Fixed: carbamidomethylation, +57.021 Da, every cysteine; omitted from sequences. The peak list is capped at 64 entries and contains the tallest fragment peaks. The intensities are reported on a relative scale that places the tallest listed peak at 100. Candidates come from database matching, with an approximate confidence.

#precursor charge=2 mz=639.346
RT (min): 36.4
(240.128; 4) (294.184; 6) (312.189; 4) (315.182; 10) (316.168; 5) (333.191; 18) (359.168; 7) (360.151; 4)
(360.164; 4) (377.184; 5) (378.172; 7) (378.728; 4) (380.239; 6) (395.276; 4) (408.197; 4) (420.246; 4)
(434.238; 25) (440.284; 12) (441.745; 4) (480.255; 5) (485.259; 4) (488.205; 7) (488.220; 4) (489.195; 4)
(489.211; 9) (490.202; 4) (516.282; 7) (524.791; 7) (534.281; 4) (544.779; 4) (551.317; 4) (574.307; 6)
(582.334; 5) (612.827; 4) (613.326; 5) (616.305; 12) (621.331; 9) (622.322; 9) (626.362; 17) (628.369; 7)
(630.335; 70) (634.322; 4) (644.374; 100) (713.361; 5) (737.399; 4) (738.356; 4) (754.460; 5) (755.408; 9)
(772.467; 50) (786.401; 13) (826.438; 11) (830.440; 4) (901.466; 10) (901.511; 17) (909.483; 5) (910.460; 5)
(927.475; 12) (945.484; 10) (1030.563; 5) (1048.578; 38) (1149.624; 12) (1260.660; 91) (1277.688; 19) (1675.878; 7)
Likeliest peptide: QTFEKPLTWK (prob. 0.99)
Molecular formula: C61H92N14O16 | Backbone bonds with an ion: 7 of 9 | Order not shown by the fragments: P6-L7, W9-K10
Explained peaks:
  333.191 y2+
  434.238 y3+
  644.374 y5+
  772.467 y6+
  901.511 y7+
  1048.578 y8+
  524.791 y8++
  1149.624 y9+
  377.184 b3+
  634.322 b5+
  315.182 y2-H2O+
  316.168 y2-NH3+
  626.362 y5-H2O+
  754.460 y6-H2O+
  1030.563 y8-H2O+
  516.282 y8-NH3++
  359.168 b3-H2O+
  360.151 b3-NH3+
  489.195 b4-NH3+
  616.305 b5-H2O+
  713.361 b6-H2O+
  826.438 b7-H2O+
  630.335 p-H2O++
  1277.688 p+
  312.189 int. PLT
  440.284 int. KPLT

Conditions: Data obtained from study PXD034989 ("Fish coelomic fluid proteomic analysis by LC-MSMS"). enzyme=trypsin. The experiment used timsTOF Pro as its mass spectrometer.